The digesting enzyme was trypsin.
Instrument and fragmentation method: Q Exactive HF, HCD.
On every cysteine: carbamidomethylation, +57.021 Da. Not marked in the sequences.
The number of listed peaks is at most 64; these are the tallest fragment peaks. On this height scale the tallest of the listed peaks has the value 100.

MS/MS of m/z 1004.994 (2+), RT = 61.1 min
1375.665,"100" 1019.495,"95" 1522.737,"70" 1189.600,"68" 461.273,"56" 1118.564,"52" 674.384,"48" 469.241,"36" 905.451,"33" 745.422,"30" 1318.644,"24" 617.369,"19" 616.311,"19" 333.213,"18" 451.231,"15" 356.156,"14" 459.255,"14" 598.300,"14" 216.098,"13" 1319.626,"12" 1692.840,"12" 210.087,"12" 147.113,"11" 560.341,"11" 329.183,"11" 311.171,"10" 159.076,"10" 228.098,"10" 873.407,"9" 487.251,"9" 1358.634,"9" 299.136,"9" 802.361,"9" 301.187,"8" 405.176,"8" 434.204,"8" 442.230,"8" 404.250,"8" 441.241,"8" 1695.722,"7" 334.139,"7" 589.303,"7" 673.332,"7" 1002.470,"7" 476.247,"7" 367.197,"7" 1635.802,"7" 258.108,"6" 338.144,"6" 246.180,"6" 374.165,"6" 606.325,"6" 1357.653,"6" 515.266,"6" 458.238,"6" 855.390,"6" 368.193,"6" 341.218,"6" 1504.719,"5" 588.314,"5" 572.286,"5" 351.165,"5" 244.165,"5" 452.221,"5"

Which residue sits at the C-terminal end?
Lysine, K.

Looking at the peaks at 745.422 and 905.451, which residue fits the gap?
With a residue mass of 160.031, cysteine (C) with carbamidomethylation matches the gap of 160.029.

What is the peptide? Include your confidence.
{"GTSAGLFGEAVNCAGGVGASVK": 0.99}

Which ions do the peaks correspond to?
y15+ 1375.67; y11+ 1019.50; y16+ 1522.74; y13+ 1189.60; y5+ 461.27; y12+ 1118.56; y8+ 674.38; b6-H2O+ 469.24; y10+ 905.45; y9+ 745.42; y14+ 1318.64; b7-H2O+ 616.31; y3+ 333.21; b5-H2O+ 356.16; a6+ 459.26; internal SAG 216.10; y18+ 1692.84; y1+ 147.11; y6+ 560.34; internal SAGL 329.18; b2+ 159.08; b3-H2O+ 228.10; b10-H2O+ 873.41; b6+ 487.25; y15-NH3+ 1358.63; b4-H2O+ 299.14; internal FGEA 405.18; y4+ 404.25; internal FGE 334.14; b8-H2O+ 673.33; y11-NH3+ 1002.47; internal GEA 258.11; y2+ 246.18; b5+ 374.17; y15-H2O+ 1357.65; y16-H2O+ 1504.72

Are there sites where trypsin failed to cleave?
The peptide contains none.

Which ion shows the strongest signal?
The peak at m/z 1375.665 belongs to y15+, i.e. the last 15 residues (GEAVNCAGGVGASVK), charge 1+.

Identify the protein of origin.
AT02348p (UQCR-C2, Q9VV75), residues 292 to 313.

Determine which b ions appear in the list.
b2, b5 and b6.